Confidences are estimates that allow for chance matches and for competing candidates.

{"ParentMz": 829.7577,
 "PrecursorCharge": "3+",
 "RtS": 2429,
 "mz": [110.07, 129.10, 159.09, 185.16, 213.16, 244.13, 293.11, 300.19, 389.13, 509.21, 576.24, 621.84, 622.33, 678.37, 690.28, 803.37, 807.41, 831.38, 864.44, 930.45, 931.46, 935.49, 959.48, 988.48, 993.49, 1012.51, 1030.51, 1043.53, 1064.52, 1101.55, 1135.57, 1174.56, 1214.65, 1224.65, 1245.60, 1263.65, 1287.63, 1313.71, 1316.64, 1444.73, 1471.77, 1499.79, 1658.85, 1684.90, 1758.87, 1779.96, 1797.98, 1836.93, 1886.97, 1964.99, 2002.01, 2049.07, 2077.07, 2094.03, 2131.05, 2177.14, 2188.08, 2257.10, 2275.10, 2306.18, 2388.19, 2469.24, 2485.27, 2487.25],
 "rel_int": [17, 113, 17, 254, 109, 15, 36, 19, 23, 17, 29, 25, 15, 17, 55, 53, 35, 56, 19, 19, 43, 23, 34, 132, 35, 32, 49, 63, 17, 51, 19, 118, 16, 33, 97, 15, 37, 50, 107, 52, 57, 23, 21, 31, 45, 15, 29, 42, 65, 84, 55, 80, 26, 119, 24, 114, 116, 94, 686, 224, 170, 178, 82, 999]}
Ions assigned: imm H = 110.07, imm W = 159.09, a2 = 185.16, b2 = 213.16, DK internal = 244.13, y2-18 = 293.11, b3 = 300.19, SGED internal = 389.13, y5 = 576.24, b12^2+ = 621.84, y7 = 690.28, y8 = 803.37, b9 = 930.45, y9 = 931.46, y18-17^2+ = 935.49, y10 = 988.48, b10 = 1043.53, y11 = 1174.56, b12-18 = 1224.65, y12 = 1245.60, b13 = 1313.71, y13 = 1316.64, y14 = 1444.73, b14 = 1499.79, b16 = 1684.90, y17 = 1758.87, b17-18 = 1779.96, b17 = 1797.98, y19 = 2002.01, b20 = 2049.07, y20 = 2131.05, b22 = 2177.14, y21 = 2188.08, y22-18 = 2257.10, y22 = 2275.10, b23 = 2306.18, y23 = 2388.19, p = 2487.25
Top hit: VLSGEDKSNIKAAWGKIGGHGAEY [firm]
Elemental formula: C110H171N31O35
Theoretical neutral mass: 2486.2554 Da
Precursor mass error: -1.7 ppm
Bonds covered: 19 of 23

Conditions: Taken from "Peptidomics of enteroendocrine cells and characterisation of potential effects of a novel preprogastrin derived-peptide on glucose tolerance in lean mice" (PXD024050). Species: Mus musculus. The peptides were analyzed without enzymatic digestion. Instrument = Q Exactive.